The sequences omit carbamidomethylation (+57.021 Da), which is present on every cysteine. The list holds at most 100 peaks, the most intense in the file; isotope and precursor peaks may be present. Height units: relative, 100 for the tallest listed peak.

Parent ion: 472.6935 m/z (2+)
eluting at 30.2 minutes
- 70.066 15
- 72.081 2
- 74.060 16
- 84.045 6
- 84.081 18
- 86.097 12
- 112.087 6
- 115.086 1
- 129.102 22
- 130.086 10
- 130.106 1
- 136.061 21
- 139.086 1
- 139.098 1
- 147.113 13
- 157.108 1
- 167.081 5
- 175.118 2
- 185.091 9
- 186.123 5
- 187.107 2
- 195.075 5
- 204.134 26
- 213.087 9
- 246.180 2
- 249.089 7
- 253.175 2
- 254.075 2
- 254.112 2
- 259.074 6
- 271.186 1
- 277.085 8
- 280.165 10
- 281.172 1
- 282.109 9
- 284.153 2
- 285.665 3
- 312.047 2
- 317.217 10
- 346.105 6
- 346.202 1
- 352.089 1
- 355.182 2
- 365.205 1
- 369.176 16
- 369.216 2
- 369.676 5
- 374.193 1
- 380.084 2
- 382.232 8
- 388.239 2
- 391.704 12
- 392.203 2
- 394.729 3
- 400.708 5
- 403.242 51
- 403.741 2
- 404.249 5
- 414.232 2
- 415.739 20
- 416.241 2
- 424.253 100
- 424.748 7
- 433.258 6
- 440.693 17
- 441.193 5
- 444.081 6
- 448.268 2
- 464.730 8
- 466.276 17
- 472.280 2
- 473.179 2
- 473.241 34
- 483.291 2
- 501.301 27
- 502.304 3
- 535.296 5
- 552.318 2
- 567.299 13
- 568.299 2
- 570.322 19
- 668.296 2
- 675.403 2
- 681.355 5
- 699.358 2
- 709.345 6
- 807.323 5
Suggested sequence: M[Oxidation]ES[Phospho]PSLGK (high)
PTMs: oxidation on M1 and phosphorylation on S3
Formula: C35H62N9O17PS
Mass error: +0.3 ppm
Intensity explained: 36%
Backbone bonds with an ion: 5 of 7
From protein: G protein-regulated inducer of neurite outgrowth 1 (GPRIN1, H9FPJ5)
Species: Macaca mulatta
Precursor neutral mass: 943.372 Da
Interpreted peaks: 70.07 imm. P | 84.05 imm. E-H2O | 84.08 imm. K-NH3 | 86.10 imm. L/I | 129.10 y1-H2O | 130.09 y1-NH3 | 130.11 y1-H2O+i | 147.11 y1 | 186.12 y2-H2O | 187.11 y2-NH3 | 204.13 y2 | 213.09 b2-CH4SO | 249.09 a2 | 259.07 b2-H2O | 277.09 b2 | 285.67 y6-H3PO4(2+) | 317.22 y3 | 346.11 b3-H3PO4 | 352.09 internal-S[Phospho]PS | 380.08 b3-CH4SO | 440.69 parent-CH4SO(2+) | 441.19 parent-CH4SO(2+)+i | 444.08 b3 | 483.29 y5-H2O | 501.30 y5 | 502.30 y5+i | 570.32 y6-H3PO4 | 668.30 y6 | 699.36 y7-H3PO4

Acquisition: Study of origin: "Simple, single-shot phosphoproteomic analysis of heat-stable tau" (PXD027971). Organisms in this study: Macaca mulatta and Rattus norvegicus. Experimental condition: material: dorsolateral prefrontal cortex; time: 25.3 years of age; age group: aged; extract: heat-stable fraction, TiO2 phosphopeptide enrichment. Protease: trypsin. Spectra were acquired on Q Exactive.